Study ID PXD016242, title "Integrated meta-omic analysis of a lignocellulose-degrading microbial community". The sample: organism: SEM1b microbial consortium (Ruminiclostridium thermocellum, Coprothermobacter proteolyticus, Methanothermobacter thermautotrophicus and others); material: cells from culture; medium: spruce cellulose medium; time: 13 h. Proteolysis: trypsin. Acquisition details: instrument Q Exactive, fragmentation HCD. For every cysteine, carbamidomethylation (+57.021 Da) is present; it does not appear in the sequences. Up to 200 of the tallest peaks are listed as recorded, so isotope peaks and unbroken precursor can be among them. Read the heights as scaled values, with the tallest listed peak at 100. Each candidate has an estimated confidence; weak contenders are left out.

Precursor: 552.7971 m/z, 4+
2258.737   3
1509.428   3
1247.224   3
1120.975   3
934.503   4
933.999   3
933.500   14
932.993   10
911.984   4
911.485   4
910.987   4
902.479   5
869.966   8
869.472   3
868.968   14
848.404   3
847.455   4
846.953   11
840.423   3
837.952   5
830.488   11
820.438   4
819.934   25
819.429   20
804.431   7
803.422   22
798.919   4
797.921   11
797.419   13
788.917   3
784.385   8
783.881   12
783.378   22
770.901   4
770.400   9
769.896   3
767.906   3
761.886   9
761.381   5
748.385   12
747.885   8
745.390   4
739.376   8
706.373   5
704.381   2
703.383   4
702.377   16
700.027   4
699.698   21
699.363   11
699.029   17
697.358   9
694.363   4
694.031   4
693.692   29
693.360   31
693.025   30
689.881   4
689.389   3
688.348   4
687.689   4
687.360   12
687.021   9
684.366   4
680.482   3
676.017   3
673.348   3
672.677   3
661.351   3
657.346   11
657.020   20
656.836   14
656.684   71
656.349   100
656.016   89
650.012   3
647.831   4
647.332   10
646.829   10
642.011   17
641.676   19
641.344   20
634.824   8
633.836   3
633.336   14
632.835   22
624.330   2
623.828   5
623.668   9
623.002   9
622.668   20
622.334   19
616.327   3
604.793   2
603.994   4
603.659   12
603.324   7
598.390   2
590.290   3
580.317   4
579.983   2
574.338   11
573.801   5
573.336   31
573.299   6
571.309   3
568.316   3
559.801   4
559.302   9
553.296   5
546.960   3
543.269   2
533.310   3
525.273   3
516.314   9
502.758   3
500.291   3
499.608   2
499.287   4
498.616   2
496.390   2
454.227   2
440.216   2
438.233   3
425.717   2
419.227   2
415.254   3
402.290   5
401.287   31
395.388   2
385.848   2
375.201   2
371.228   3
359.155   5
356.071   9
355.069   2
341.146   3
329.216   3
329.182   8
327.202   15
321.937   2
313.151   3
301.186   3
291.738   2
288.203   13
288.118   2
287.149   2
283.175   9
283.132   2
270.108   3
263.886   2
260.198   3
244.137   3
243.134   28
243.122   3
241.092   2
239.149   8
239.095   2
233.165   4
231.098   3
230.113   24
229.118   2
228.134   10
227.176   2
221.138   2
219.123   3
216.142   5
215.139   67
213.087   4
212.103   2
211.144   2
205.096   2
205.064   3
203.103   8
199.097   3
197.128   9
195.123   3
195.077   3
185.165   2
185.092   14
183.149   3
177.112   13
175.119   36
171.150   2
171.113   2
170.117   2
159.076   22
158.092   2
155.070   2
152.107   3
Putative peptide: no peptide assigned
Precursor neutral mass: 2207.159 Da